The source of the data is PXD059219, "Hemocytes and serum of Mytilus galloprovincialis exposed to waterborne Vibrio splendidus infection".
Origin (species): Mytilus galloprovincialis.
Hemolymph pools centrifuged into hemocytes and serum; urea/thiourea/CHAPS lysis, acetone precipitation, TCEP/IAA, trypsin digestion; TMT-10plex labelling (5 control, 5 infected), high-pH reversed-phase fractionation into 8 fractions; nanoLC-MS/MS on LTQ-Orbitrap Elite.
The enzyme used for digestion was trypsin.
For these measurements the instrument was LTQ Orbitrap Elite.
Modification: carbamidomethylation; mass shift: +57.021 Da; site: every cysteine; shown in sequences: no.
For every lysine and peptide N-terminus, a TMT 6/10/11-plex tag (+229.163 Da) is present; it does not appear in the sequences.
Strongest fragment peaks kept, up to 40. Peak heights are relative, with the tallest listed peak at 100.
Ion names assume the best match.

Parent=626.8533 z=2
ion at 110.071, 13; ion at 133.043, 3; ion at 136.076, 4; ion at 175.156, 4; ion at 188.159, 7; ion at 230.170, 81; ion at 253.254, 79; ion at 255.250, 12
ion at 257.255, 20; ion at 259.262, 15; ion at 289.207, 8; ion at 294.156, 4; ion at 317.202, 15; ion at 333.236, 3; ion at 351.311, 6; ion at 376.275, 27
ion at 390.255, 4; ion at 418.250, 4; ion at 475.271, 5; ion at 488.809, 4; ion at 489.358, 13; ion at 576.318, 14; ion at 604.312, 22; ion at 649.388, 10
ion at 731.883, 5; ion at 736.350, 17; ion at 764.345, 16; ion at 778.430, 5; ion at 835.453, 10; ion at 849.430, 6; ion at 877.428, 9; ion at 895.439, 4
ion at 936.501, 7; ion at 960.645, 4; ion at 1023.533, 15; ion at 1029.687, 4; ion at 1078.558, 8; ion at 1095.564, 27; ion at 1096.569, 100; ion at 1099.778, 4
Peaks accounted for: y1 = 376.275; y2 = 489.358; y3 = 649.388; y4 = 778.430; y5 = 835.453; y6 = 936.501; b1 = 317.202; b2 = 418.250; b3 = 475.271; b4 = 604.312; b5 = 764.345; b6 = 877.428; a1 = 289.207; a2 = 390.255; a4 = 576.318; a5 = 736.350; a6 = 849.430; immonium C(cam) = 133.043; tag ion = 230.170
Match: STGECLK, probability 0.99
PTMs: only the fixed ones
Monoisotopic mass: 1251.6899 Da
Precursor error: +1.7 ppm
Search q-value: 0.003
From protein: Laminin, gamma 1 (MGAL_10B079776, A0A8B6GPC6)
Position in protein: 868-874
Taxon: Mytilus galloprovincialis
Measured neutral mass: 1251.692 Da
Order not shown by the fragments: none